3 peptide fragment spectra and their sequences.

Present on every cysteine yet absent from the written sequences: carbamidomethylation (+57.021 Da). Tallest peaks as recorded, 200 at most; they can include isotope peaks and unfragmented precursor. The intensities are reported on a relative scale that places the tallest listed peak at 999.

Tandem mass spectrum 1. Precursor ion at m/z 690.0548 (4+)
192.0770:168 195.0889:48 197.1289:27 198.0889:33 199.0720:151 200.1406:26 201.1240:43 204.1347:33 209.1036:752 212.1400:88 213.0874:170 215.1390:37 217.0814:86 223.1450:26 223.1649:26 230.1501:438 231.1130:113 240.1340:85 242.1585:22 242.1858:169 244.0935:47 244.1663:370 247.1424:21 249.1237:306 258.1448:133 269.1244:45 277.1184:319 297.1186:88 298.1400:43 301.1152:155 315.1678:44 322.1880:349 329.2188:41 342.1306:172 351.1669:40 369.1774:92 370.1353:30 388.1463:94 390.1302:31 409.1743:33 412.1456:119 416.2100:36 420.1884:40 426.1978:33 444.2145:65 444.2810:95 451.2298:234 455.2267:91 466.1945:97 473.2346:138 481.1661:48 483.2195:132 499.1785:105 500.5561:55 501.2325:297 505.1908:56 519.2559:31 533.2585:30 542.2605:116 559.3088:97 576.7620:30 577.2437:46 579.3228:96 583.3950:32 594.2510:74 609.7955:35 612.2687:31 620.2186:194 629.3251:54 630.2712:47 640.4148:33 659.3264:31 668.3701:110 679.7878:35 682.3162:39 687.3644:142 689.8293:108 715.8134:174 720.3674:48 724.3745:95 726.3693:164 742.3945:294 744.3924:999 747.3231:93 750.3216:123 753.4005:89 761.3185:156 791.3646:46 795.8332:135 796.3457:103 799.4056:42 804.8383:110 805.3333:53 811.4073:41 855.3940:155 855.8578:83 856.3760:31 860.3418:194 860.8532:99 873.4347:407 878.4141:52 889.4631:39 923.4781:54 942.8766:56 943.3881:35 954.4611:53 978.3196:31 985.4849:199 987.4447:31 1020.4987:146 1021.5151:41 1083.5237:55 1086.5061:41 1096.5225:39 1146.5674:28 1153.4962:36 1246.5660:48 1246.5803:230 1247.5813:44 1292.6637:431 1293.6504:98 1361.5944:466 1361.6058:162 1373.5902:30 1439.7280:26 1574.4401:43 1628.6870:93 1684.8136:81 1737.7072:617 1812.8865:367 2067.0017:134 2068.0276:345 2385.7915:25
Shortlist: {"AHLEKYPDEYDCSEFEGGADSLKP": "almost certain"}
Precursor error: -0.4 ppm
Explained intensity: 56%
Bonds covered: 18 of 23
Protein match: 2-oxoisovalerate dehydrogenase subunit alpha (BJF96_g2727, A0A2J8DCG2)
Stretches of unproven order: A1-H2, P7-D8, G18-A19, S21-L22, K23-P24
Peak labels: 199.0720: int SE-H2O, 201.1240: int SL, 209.1036: b2, 213.0874: int PD, 217.0814: int SE, 230.1501: int EK-CO, 240.1340: int EK-H2O, 242.1858: int LK, 244.0935: int EGG, 244.1663: y2, 249.1237: int EF-CO, 258.1448: int EK, 277.1184: int EF, 301.1152: int GGAD, 322.1880: b3, 329.2188: int SLK, 342.1306: int PDE, 444.2810: y4, 451.2298: b4, 505.1908: int YPDE, 533.2585: b9-H2O^2, 542.2605: b9^2, 559.3088: y5, 579.3228: b5, 609.7955: y12-H2O^2, 620.2186: int PDEYD, 687.3644: y7, 724.3745: b6-H2O, 726.3693: y8-H2O, 742.3945: b6, 744.3924: y8, 747.3231: y14-H2O^2, 761.3185: b12^2, 795.8332: b13-H2O^2, 804.8383: b13^2, 805.3333: b13^2 isotope, 860.3418: b14-H2O^2, 873.4347: y9, 954.4611: b8, 1020.4987: y10, 1083.5237: b9, 1246.5803: b10, 1247.5813: b10 isotope, 1361.6058: b11, 1737.7072: b14

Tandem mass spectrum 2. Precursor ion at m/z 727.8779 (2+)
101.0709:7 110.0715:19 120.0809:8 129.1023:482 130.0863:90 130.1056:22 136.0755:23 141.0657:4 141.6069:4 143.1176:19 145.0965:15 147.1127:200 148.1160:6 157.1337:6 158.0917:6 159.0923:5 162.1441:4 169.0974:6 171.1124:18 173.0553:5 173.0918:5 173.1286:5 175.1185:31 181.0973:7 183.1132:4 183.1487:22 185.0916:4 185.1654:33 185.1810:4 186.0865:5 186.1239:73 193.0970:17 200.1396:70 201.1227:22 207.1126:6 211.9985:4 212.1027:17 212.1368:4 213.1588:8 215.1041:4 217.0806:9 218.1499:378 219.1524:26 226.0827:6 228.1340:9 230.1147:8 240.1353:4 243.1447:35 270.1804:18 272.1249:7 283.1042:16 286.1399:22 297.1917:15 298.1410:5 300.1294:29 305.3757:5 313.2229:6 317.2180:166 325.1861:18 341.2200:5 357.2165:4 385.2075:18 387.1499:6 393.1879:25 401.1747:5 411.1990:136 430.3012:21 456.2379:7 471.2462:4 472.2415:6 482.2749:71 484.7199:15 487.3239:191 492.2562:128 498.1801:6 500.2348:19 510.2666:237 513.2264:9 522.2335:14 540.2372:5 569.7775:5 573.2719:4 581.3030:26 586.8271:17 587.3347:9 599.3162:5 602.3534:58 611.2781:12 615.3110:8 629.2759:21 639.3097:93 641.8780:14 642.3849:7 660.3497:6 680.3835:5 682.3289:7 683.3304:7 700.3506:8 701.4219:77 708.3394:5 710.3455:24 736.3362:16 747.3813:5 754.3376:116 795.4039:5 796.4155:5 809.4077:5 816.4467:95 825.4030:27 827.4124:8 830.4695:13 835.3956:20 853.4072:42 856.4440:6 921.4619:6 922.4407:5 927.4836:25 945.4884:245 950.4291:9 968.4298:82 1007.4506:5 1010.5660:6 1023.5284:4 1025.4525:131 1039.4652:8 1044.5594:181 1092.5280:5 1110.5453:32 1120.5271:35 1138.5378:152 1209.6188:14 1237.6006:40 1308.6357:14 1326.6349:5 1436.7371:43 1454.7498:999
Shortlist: {"[-17.0265]-QGGGKVEDVDGLVAK": "almost certain"}
Precursor error: -0.0 ppm
Explained intensity: 87%
Bonds covered: 12 of 14
Protein match: Probable electron transfer flavoprotein subunit beta (BJF96_g2509, A0AA44WQK7)
Stretches of unproven order: Q1-G3
Peak labels: 101.0709: immonium Q, 129.1023: y1-H2O, 130.0863: y1-NH3, 130.1056: y1-H2O isotope, 141.0657: a2, 143.1176: int GL-CO, 147.1127: y1, 148.1160: y1 isotope, 171.1124: int GL, 173.0553: int DG, 185.1654: int LV-CO, 186.1239: int GK, 200.1396: y2-H2O, 201.1227: y2-NH3, 213.1588: int LV, 215.1041: int DV, 218.1499: y2, 219.1524: y2 isotope, 226.0827: b3, 243.1447: int GGK, 270.1804: int GLV, 272.1249: int VDG, 283.1042: b4, 286.1399: int DGL, 317.2180: y3, 341.2200: int GLVA, 385.2075: int VDGL, 387.1499: int DVDG, 393.1879: b5-H2O, 411.1990: b5, 430.3012: y4, 472.2415: int KVED, 482.2749: a6, 484.7199: b10^2, 487.3239: y5, 492.2562: b6-H2O, 510.2666: b6, 513.2264: b11^2, 569.7775: b12^2, 586.8271: y11^2, 602.3534: y6, 639.3097: b7, 701.4219: y7, 754.3376: b8, 816.4467: y8, 835.3956: b9-H2O, 853.4072: b9, 927.4836: y9-H2O, 945.4884: y9, 950.4291: b10-H2O, 968.4298: b10, 1007.4506: b11-H2O, 1025.4525: b11, 1044.5594: y10, 1110.5453: a12, 1120.5271: b12-H2O, 1138.5378: b12, 1209.6188: a13, 1237.6006: b13, 1308.6357: b14, 1454.7498: p

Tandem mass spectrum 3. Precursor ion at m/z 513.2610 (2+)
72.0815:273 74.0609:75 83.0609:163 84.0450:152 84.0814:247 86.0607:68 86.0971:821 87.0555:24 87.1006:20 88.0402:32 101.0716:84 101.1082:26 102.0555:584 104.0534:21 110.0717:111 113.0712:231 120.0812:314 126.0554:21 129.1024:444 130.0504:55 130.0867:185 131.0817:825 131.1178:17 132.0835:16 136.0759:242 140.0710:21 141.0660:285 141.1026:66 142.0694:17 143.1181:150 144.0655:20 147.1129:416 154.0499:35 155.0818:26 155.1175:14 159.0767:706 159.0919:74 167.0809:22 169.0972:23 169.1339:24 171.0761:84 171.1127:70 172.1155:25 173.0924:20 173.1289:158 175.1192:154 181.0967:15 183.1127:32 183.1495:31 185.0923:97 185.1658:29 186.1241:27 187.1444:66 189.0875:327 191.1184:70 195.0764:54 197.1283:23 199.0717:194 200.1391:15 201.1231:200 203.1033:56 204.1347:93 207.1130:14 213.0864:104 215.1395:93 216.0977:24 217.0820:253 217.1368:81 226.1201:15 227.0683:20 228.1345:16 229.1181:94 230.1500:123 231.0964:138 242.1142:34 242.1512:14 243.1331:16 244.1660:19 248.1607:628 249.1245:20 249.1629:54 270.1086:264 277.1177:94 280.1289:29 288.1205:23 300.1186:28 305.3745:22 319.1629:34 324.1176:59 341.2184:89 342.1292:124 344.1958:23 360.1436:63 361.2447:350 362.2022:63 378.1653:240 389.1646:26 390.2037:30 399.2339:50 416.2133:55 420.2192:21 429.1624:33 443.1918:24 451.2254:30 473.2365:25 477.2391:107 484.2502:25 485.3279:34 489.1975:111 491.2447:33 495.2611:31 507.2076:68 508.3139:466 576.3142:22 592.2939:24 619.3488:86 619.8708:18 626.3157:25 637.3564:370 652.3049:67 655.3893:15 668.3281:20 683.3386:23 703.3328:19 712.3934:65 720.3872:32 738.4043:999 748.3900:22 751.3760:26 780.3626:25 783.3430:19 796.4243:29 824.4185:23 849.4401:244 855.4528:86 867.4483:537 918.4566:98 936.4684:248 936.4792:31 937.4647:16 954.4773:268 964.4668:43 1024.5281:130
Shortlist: {"ASETEFLTK": "almost certain"}
Precursor error: -0.2 ppm
Explained intensity: 70%
Bonds covered: 8 of 8
Stretches of unproven order: none
Peak labels: 74.0609: immonium T, 84.0450: immonium E-H2O, 84.0814: immonium K-NH3, 86.0971: immonium L/I, 87.1006: immonium L/I isotope, 101.1082: immonium K, 102.0555: immonium E, 120.0812: immonium F, 129.1024: y1-H2O, 130.0867: y1-NH3, 131.0817: a2, 132.0835: a2 isotope, 141.0660: b2-H2O, 142.0694: b2-H2O isotope, 147.1129: y1, 159.0767: b2, 187.1444: int LT-CO, 189.0875: int SE-CO, 197.1283: int LT-H2O, 199.0717: int SE-H2O, 203.1033: int ET-CO, 213.0864: int ET-H2O, 215.1395: int LT, 217.0820: int SE, 230.1500: y2-H2O, 231.0964: int ET, 248.1607: y2, 249.1245: int EF-CO, 249.1629: y2 isotope, 270.1086: b3-H2O, 277.1177: int EF, 288.1205: b3, 342.1292: int ETE-H2O, 360.1436: int ETE, 361.2447: y3, 378.1653: int TEF, 389.1646: b4, 390.2037: int EFL, 507.2076: int ETEF, 508.3139: y4, 619.3488: y5-H2O, 637.3564: y5, 720.3872: y6-H2O, 738.4043: y6, 849.4401: y7-H2O, 867.4483: y7, 936.4684: y8-H2O, 937.4647: y8-H2O isotope, 954.4773: y8

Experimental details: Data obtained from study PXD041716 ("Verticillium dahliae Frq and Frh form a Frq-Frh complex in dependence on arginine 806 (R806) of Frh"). The sample derives from Verticillium dahliae JR2. Digestion enzyme: trypsin. Instrument for these spectra: Q Exactive HF. Processing: isotope clusters collapsed and converted to charge 1; other peaks left as measured.